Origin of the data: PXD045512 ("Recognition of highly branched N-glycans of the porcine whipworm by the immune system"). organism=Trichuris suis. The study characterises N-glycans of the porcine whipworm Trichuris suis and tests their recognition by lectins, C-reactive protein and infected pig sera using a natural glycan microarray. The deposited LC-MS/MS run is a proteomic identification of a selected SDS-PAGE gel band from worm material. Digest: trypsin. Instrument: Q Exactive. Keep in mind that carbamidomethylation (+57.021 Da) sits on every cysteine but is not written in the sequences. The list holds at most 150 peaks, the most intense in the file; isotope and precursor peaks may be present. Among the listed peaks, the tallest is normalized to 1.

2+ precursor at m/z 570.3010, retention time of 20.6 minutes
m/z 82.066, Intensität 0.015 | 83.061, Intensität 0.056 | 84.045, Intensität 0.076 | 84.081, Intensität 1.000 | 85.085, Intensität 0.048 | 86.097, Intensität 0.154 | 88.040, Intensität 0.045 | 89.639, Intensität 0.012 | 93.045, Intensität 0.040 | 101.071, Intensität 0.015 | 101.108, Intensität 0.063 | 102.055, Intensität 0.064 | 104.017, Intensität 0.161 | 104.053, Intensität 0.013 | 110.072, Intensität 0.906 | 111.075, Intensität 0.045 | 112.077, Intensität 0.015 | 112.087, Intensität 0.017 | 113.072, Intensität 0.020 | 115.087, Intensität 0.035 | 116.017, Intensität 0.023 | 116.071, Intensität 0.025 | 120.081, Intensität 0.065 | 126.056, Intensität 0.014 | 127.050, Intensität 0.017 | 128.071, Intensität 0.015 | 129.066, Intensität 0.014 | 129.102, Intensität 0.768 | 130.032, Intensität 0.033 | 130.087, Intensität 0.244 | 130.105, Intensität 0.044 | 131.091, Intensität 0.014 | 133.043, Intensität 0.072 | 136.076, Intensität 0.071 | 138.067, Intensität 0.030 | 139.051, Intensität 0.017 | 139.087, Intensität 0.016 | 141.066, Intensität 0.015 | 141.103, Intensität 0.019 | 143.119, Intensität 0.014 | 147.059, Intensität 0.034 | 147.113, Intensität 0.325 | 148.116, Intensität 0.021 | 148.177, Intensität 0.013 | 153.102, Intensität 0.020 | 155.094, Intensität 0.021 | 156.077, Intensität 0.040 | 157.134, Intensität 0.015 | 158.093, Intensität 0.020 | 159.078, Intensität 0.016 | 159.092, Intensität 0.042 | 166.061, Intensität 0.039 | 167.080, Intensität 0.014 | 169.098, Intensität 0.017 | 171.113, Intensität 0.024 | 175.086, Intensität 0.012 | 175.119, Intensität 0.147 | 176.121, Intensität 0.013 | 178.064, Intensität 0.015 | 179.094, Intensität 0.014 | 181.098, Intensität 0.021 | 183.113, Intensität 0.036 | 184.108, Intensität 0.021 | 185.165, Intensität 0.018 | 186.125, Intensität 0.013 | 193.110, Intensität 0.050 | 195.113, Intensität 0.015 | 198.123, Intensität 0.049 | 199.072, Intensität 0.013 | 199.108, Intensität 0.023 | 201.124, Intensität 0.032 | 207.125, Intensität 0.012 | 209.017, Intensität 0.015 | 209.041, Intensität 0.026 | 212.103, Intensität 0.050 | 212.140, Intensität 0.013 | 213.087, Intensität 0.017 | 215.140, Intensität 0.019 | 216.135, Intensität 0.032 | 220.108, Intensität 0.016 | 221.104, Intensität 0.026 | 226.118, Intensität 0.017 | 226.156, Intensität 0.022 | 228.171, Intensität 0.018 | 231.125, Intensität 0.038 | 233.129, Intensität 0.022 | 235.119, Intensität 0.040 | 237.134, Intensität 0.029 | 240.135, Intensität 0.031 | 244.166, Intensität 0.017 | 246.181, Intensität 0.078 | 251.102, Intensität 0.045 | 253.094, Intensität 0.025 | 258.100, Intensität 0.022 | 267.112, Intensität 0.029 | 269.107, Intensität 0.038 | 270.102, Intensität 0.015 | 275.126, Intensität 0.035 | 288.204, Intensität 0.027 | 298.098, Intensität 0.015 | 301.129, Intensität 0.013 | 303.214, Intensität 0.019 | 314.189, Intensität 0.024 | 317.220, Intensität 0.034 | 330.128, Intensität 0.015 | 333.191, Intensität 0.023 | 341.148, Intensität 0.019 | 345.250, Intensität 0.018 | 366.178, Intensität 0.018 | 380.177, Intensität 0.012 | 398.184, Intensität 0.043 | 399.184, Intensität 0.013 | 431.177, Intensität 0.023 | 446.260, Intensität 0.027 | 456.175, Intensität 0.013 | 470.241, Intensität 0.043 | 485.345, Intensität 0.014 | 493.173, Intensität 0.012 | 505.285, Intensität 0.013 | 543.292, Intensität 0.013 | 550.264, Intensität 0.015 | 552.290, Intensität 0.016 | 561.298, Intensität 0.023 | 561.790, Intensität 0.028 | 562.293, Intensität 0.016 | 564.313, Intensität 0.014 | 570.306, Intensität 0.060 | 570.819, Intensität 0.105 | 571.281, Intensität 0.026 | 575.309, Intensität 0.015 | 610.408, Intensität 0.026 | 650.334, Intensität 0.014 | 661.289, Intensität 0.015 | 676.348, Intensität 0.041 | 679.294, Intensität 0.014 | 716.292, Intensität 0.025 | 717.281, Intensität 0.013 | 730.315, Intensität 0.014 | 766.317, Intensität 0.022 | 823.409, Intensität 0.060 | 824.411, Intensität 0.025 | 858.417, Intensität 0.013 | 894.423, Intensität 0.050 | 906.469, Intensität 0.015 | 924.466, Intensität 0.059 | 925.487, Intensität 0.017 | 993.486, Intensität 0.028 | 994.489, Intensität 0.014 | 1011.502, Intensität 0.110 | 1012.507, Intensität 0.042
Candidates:
#1 KSTFTEEAVK (prob. 99%)
Modifications: none
Calculated monoisotopic mass: 1138.5870 Da
Mass error: +0.4 ppm
Matched intensity: 47%
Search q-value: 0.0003
Protein: Uncharacterized protein (M513_01326, A0A085NS14)
Species: Trichuris suis
Measured neutral mass: 1138.587 Da
Order not shown by the fragments: none
Peaks accounted for:
immonium E-H2O	84.045
immonium K-NH3	84.081
immonium K-NH3 13C	85.085
a_1	101.108
immonium E	102.055
immonium F	120.081
y_1-H2O	129.102
y_1-NH3	130.087
y_1-H2O 13C	130.105
y_1-NH3 13C	131.091
y_1	147.113
y_1 13C	148.116
b_2-H2O	198.123
b_2-NH3	199.108
b_2	216.135
y_2-H2O	228.171
y_2	246.181
y_3	317.220
internal EEA	330.128
internal TEEA	431.177
y_4	446.260
precursor-H2O 2+	561.298
precursor-NH3 2+	561.790
precursor-NH3 2+ 13C	562.293
y_5	575.309
y_6	676.348
y_7	823.409
y_7 13C	824.411
b_8	894.423
y_8-H2O	906.469
y_8	924.466
b_9	993.486
b_9 13C	994.489
y_9	1011.502
y_9 13C	1012.507